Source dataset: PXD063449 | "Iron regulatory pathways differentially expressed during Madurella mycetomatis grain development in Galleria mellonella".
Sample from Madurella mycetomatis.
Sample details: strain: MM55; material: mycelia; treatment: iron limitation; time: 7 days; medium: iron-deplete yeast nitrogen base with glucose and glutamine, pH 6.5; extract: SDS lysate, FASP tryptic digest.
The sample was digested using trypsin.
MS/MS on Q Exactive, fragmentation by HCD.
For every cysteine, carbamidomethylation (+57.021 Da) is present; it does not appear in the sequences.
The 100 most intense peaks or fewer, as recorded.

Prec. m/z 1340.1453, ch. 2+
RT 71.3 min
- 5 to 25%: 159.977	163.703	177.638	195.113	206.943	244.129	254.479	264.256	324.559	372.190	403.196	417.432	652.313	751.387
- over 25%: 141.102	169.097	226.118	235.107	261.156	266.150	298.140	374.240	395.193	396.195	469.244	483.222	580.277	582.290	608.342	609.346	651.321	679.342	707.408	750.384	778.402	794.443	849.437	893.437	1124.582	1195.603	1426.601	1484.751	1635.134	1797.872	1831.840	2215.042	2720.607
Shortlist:
1) APPAEGQVVDYEDLANSESVSFLNK - fairly high
Chemical formula: C117H179N29O43 | Calculated mass: 2678.2712 Da | Error: +1.8 ppm | Explained intensity: 64% | Bonds covered: 12 of 24 | Source protein: UTP--glucose-1-phosphate uridylyltransferase (MMYC01_210161, A0A175VPZ3) | Species: Madurella mycetomatis | Termini: one end was not made by the enzyme | Order not fixed by the main ion series: A1-P2, A4-Q7, D10-L14, N16-E18, S21-F22, N24-K25
Matched peaks: 141.102 a2+, 169.097 b2+, 195.113 int PP, 235.107 int SF, 244.129 y2-NH3+, 261.156 y2+, 266.150 b3+, 298.140 int PAE, 374.240 y3+, 395.193 int PPAE, 396.195 int PPAE iso1, 483.222 int PAEGQ, 580.277 int PPAEGQ, 582.290 int PAEGQV, 608.342 y5+, 609.346 y5+ iso1, 651.321 b7+, 707.408 y6+, 750.384 b8+, 751.387 b8+ iso1, 794.443 y7+, 849.437 b9+, 1124.582 y10+, 1195.603 y11+